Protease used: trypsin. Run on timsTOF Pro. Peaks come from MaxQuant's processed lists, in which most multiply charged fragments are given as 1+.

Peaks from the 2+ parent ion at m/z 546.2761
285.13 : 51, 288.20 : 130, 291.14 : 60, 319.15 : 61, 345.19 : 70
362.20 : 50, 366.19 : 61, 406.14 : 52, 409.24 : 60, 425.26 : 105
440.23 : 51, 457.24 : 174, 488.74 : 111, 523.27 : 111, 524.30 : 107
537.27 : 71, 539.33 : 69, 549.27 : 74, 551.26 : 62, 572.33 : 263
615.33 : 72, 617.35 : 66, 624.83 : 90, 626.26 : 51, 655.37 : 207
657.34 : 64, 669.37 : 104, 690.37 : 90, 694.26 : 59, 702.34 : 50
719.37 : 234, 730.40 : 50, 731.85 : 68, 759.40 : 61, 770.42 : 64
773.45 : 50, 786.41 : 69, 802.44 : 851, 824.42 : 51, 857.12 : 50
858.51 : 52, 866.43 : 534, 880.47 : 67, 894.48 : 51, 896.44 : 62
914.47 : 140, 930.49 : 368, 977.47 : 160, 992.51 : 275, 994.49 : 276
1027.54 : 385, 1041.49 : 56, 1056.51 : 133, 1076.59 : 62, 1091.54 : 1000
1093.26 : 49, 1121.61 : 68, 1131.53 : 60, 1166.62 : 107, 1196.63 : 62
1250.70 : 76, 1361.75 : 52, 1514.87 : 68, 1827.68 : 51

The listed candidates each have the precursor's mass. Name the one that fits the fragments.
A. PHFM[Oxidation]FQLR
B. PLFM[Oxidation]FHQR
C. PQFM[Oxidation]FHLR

C: PQFM[Oxidation]FHLR. Tally of matched b and y ions: 2 for A, 2 for B and 6 for C.

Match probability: 99%
Fragment ions: 288.20 [y2+], 345.19 [a3+], 425.26 [y3+], 537.27 [prec-H2O++], 572.33 [y4+], 655.37 [y5-CH4SO+], 702.34 [y5-NH3+], 719.37 [y5+], 802.44 [y6-CH4SO+], 866.43 [y6+], 930.49 [y7-CH4SO+], 977.47 [y7-NH3+], 994.49 [y7+], 1091.54 [prec+]